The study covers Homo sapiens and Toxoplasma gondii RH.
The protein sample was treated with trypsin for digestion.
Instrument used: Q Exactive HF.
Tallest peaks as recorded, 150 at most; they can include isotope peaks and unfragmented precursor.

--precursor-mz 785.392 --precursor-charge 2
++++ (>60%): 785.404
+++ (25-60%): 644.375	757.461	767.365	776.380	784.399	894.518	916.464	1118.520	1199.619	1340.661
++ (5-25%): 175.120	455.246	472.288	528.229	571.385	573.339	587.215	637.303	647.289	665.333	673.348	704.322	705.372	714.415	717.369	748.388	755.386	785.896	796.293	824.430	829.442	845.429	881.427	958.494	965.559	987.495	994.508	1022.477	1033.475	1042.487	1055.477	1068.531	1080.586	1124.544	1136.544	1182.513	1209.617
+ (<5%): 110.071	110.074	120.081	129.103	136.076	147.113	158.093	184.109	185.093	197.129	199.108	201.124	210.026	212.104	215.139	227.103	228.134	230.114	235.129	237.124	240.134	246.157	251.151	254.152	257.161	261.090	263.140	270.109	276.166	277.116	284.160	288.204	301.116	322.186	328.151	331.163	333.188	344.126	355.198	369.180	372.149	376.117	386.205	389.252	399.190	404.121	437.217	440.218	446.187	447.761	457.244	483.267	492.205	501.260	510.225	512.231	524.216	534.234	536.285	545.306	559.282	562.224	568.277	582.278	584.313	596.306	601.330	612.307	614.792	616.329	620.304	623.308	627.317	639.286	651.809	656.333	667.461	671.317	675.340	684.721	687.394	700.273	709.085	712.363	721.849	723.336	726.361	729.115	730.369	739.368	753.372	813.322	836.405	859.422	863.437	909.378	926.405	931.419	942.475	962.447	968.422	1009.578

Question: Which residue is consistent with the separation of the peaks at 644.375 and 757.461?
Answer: The interval measures 113.086 and matches leucine or isoleucine (L/I), residue mass 113.084.

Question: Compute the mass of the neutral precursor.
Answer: Computed: 1568.769 Da. Method: (m/z − 1.00728) × 2.

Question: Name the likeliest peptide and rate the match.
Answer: QTMEDAHIATPSLR, high

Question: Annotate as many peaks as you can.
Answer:
y6	644.38
parent-H2O^2	776.38
y8	894.52
y7	757.46
y12	1340.66
y10	1080.59
y9	965.56
y4	472.29
b7-NH3	796.29
y11	1209.62
y5	573.34
y1	175.12
b5-H2O	587.22
b7	813.32
b8	926.41
y13-H2O^2	712.36
b8-NH3	909.38
y8^2	447.76
b2-H2O	212.10
y11-H2O^2	596.31
b2	230.11
internal-DAHI	437.22
y2	288.20
b3-NH3	344.13
internal-AHI	322.19
immonium H	110.07
internal-MED	376.12
y1-NH3	158.09
Likely also present: GSDQC[Carbamidomethyl]EDIEM[Oxidation]LTR [z=2] - y2 276.17, y3 389.25, y4 536.29, y5 665.33, y9 1182.51